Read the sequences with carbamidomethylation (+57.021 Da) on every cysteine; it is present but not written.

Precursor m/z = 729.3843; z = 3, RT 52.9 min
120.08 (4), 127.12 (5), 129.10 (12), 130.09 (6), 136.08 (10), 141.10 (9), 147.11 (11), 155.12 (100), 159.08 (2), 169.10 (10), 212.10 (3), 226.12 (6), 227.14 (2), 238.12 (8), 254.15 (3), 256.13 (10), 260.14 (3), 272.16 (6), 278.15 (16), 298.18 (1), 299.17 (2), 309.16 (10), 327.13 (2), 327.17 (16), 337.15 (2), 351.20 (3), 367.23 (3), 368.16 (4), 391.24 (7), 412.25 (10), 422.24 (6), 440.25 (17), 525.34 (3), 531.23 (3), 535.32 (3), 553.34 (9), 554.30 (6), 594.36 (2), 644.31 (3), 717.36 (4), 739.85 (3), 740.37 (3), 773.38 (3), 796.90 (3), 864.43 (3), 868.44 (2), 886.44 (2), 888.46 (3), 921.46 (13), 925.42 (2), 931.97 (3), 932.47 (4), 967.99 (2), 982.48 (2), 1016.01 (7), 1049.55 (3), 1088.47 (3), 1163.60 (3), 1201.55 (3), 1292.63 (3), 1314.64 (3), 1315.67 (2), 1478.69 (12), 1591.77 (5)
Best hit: (+42.01)-LPASALLGEENKGFYYIMK [90%]
Monoisotopic mass: 2185.1129 Da; Protein: Long-chain specific acyl-CoA dehydrogenase, mitochondrial (ACADL, P28330); Protein's organism: Homo sapiens; Neutral mass: 2185.131 Da
Ions assigned: 147.11 (y1 +K), 278.15 (y2 +M), 391.24 (y3 +I), 554.30 (y4 +Y), 717.36 (y5 +Y), 864.43 (y6 +F), 921.46 (y7 +G), 1049.55 (y8 +K), 1163.60 (y9 +N), 1292.63 (y10 +E), 1478.69 (y12 +GE), 739.85 (y12++), 1591.77 (y13 +L), 888.46 (y15++ +AL), 931.97 (y16++ +S), 1016.01 (y18++ +PA), 129.10 (y1-H2O), 130.09 (y1-NH3), 260.14 (y2-H2O), 238.12 (int PAS-H2O), 254.15 (int SAL-H2O), 256.13 (int PAS), 272.16 (int SAL), 327.17 (int PASA), 368.16 (int GFY), 440.25 (int PASAL), 531.23 (int GFYY), 553.34 (int PASALL), 120.08 (F immonium), 136.08 (Y immonium), 932.47 (y16++ isotope)

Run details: Taxonomy: Homo sapiens. Digested with trypsin. Fragmentation | HCD.